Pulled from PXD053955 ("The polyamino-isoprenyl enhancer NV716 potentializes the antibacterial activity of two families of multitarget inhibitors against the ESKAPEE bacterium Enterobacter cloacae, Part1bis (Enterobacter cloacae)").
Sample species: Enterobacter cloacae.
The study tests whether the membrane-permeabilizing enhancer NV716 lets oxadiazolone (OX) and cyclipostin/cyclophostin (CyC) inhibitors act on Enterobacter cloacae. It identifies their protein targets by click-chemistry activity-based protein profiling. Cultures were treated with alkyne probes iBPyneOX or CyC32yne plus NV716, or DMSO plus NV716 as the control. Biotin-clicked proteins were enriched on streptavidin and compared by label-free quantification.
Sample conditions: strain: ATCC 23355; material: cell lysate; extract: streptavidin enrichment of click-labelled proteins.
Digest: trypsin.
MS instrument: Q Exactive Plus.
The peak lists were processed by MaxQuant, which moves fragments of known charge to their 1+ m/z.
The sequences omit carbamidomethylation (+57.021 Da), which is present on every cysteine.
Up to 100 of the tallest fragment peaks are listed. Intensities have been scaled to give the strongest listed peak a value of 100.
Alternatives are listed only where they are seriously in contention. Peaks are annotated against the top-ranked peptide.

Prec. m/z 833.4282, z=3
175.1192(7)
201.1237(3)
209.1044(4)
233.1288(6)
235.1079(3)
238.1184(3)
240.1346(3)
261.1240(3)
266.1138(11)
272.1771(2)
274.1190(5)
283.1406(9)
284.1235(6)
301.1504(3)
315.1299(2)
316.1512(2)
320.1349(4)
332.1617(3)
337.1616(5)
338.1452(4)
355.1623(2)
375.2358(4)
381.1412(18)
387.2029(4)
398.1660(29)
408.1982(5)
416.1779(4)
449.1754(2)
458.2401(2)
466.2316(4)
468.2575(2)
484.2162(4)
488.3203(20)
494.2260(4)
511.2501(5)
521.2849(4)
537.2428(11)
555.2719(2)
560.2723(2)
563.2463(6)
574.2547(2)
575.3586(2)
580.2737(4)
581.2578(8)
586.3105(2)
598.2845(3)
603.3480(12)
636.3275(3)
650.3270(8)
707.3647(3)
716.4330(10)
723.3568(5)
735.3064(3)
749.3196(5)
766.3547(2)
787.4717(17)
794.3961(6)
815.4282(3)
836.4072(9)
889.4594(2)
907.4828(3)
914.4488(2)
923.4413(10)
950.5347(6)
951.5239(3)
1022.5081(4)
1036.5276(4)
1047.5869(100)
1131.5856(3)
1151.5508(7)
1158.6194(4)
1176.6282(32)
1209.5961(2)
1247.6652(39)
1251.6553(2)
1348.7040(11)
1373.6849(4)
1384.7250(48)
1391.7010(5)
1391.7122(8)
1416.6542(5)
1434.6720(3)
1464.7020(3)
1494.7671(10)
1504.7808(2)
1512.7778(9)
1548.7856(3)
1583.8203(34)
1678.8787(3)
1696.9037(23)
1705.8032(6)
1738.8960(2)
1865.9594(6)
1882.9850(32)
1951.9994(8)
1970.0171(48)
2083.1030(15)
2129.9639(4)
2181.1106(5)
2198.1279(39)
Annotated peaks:
- 175.1192: y1
- 201.1237: internal LS
- 209.1044: internal HA
- 233.1288: internal PY-28
- 235.1079: internal YA
- 261.1240: internal PY
- 274.1190: internal SW
- 283.1406: b2-18
- 284.1235: b2-17
- 301.1504: b2
- 316.1512: internal DLS
- 320.1349: internal HAE-18
- 332.1617: internal PYA
- 337.1616: internal AQH
- 338.1452: internal HAE
- 375.2358: y3
- 387.2029: internal LSW
- 398.1660: b3-18
- 408.1982: internal AQHA
- 416.1779: b3
- 458.2401: internal SWIA
- 488.3203: y4
- 511.2501: b4-18
- 560.2723: internal PYAID
- 598.2845: b5-18
- 603.3480: y5
- 716.4330: y6
- 787.4717: y7
- 950.5347: y8
- 1047.5869: y9
- 1158.6194: y10-18
- 1176.6282: y10
- 1247.6652: y11
- 1384.7250: y12
- 1434.6720: b12-17
- 1494.7671: y13-18
- 1512.7778: y13
- 1583.8203: y14
- 1696.9037: y15
- 1865.9594: y16-17
- 1882.9850: y16
- 1951.9994: y17-18
- 1970.0171: y17
- 2083.1030: y18
- 2181.1106: y19-17
- 2198.1279: y19
Sequence: EK(+43.01)DLSWIAQHAEPYAIDITVR, fairly confident, 90%
Mods: carbamylation on K2 | Monoisotopic mass: 2497.2601 Da | Intensity explained: 72% | Cleavages seen: 18 of 20 | Order not shown by the fragments: E1-K2, T19-V20